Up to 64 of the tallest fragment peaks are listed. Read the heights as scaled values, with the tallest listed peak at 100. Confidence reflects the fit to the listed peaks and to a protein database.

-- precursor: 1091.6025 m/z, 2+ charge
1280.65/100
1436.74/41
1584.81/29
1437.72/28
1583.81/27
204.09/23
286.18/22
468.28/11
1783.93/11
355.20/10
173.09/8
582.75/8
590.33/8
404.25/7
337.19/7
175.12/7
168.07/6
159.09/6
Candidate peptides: {"TALLSLFGVPLWYFSQSPR": 0.90}
Molecular formula: C106H156N24O26
Theoretical neutral mass: 2181.1623 Da
Precursor mass error: +12.9 ppm
Explained intensity: 73%
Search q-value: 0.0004
Source protein: SUN domain-containing protein 1 (Sun1, Q9D666)
Position in protein: 767-785
Taxon: Mus musculus
Peaks accounted for:
159.09,immonium W
173.09,b2
175.12,y1
286.18,b3
468.28,b5-H2O
1280.65,y10
1436.74,y12
1583.81,y13
1584.81,y13 13C
1783.93,y15

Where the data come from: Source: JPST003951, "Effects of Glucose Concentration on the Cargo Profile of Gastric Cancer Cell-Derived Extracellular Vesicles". The specimen is from Mus musculus. Conditions of this sample: strain: GAN-KP gastric cancer cells; material: extracellular vesicles from conditioned medium. Protein cleavage by trypsin. The instrument was Q Exactive.